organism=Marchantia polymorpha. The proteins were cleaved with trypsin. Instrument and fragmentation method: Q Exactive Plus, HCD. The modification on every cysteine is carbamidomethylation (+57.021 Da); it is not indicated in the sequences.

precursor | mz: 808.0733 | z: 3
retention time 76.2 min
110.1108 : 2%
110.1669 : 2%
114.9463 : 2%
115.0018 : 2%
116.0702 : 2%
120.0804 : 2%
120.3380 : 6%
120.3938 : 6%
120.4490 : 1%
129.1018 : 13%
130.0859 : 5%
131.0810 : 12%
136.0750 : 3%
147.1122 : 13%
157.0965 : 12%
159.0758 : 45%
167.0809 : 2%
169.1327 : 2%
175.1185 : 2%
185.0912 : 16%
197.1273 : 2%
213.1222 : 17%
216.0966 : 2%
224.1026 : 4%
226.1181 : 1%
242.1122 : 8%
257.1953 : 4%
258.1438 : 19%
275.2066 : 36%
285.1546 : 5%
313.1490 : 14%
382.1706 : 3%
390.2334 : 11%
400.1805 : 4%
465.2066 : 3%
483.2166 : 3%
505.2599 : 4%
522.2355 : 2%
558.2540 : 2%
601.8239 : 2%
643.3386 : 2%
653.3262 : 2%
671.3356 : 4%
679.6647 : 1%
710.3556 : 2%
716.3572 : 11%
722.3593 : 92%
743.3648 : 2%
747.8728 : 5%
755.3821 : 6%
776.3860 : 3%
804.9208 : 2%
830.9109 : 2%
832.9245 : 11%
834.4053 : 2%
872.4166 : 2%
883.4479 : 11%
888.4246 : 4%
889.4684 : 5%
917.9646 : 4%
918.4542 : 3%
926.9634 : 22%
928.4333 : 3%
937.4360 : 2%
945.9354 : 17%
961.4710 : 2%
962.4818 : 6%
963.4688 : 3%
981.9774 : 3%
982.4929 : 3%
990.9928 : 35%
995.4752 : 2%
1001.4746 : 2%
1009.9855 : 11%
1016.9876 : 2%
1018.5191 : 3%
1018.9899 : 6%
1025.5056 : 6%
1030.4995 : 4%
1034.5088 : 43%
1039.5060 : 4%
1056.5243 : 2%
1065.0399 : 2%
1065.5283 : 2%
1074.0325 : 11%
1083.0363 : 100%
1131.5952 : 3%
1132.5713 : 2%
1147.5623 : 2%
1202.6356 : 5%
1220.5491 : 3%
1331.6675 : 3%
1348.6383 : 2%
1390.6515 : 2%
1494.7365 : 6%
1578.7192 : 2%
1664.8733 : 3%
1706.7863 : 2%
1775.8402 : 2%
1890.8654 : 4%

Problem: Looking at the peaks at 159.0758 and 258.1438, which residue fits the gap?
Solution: Measured gap 99.0680 versus residue mass 99.0684: a match to valine (V).

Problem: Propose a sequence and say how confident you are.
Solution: SAVPSGASTGIYEALELRDDDKK - firm

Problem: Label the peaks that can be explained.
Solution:
| m/z | ion |
|---|---|
| 147.1122 | y1 |
| 275.2066 | y2 |
| 390.2334 | y3 |
| 505.2599 | y4 |
| 776.3860 | y6 |
| 889.4684 | y7 |
| 1018.5191 | y8 |
| 1131.5952 | y9 |
| 1202.6356 | y10 |
| 601.8239 | y10^2 |
| 1331.6675 | y11 |
| 1494.7365 | y12 |
| 747.8728 | y12^2 |
| 832.9245 | y14^2 |
| 883.4479 | y15^2 |
| 926.9634 | y16^2 |
| 962.4818 | y17^2 |
| 990.9928 | y18^2 |
| 1034.5088 | y19^2 |
| 1083.0363 | y20^2 |
| 722.3593 | y20^3 |
| 1132.5713 | y21^2 |
| 755.3821 | y21^3 |
| 159.0758 | b2 |
| 258.1438 | b3 |
| 1016.9876 | b20^2 |
| 129.1018 | y1-H2O |
| 130.0859 | y1-NH3 |
| 257.1953 | y2-H2O |
| 917.9646 | y16-H2O^2 |
| 918.4542 | y16-NH3^2 |
| 1025.5056 | y19-H2O^2 |
| 1074.0325 | y20-H2O^2 |
| 131.0810 | a2 |
| 157.0965 | internal PS-CO |
| 167.0809 | internal PS-H2O |
| 169.1327 | internal VP-CO |
| 185.0912 | internal PS |
| 197.1273 | internal VP |
| 216.0966 | internal SGA |
| 224.1026 | internal PSG-H2O |
| 242.1122 | internal PSG |
| 313.1490 | internal PSGA |
| 400.1805 | internal PSGAS |
| 136.0750 | imm(Y) |